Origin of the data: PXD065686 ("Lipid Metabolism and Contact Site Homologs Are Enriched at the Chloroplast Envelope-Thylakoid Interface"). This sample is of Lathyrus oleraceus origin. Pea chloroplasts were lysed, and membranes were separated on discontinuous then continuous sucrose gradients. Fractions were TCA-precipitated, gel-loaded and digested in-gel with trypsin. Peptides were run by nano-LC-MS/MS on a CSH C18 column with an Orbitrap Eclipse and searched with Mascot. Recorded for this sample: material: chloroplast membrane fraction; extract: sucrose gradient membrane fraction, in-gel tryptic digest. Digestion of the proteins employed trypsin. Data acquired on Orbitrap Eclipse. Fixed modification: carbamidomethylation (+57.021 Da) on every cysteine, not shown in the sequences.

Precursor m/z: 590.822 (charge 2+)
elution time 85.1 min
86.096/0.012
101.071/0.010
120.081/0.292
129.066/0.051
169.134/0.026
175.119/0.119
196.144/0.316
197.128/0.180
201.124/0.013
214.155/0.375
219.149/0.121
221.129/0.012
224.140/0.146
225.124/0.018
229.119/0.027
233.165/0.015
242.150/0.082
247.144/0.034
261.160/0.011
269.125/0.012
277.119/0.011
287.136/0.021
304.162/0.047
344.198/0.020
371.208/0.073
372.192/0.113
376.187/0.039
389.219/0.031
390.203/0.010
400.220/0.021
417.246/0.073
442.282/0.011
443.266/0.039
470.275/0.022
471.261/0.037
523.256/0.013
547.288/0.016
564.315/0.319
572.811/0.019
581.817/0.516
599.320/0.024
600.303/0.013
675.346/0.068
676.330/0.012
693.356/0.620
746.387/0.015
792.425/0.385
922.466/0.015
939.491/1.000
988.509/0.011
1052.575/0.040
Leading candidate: QIFVEFLER (confidence 99%)
Chemical formula: C56H85N13O15 | Matched intensity: 88% | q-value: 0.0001 | Neutral mass: 1179.629 Da
Annotated peaks:
ion	m/z
imm. L/I	86.096
a(1)	101.071
imm. F	120.081
y(1)	175.119
internal-VE-CO	201.124
a(2)	214.155
internal-FV-CO	219.149
b(2)-H2O	224.140
b(2)-NH3	225.124
internal-VE	229.119
internal-IF-CO	233.165
b(2)	242.150
internal-FV	247.144
internal-IF	261.160
internal-EF	277.119
y(2)-NH3	287.136
y(2)	304.162
b(3)-H2O	371.208
b(3)-NH3	372.192
internal-FVE	376.187
b(3)	389.219
internal-EFL	390.203
y(3)-NH3	400.220
y(3)	417.246
b(4)-H2O	470.275
b(4)-NH3	471.261
internal-FVEF	523.256
y(4)-NH3	547.288
y(4)	564.315
precursor-H2O++	581.817
b(5)-H2O	599.320
b(5)-NH3	600.303
y(5)-H2O	675.346
y(5)-NH3	676.330
y(5)	693.356
b(6)-H2O	746.387
y(6)	792.425
y(7)-NH3	922.466
y(7)	939.491
b(8)-H2O	988.509
y(8)	1052.575